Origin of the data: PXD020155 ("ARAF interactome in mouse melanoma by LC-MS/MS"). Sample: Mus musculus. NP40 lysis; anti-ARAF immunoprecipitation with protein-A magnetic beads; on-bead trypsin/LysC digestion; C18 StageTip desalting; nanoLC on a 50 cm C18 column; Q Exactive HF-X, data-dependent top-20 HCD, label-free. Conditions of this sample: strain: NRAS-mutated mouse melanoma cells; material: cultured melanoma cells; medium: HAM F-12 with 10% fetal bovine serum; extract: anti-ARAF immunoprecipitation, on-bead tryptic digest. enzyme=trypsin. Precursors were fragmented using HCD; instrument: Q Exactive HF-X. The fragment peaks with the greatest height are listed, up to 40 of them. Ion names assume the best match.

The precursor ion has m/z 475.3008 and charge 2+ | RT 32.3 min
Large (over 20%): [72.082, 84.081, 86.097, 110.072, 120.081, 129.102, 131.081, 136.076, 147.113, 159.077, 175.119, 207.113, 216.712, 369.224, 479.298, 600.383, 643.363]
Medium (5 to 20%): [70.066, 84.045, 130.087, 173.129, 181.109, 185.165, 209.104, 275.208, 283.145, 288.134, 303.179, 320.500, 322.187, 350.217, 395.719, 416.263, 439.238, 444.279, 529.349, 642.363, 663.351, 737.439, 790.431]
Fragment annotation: y1 175.119, y3 303.179, y4 416.263, y5 529.349, y6 600.383, y7 737.439, y7^2 369.224, b3 350.217, a2 185.165, internal HAL 322.187, immonium V 72.082, immonium L/I 86.097, immonium H 110.072
Top candidate: IVHALLAGR
Confidence in the match: 0.99
Precursor error: +0.2 ppm; Explained intensity: 35%; Measured neutral mass: 948.587 Da; Stretches of unproven order: I1-V2, A7-G8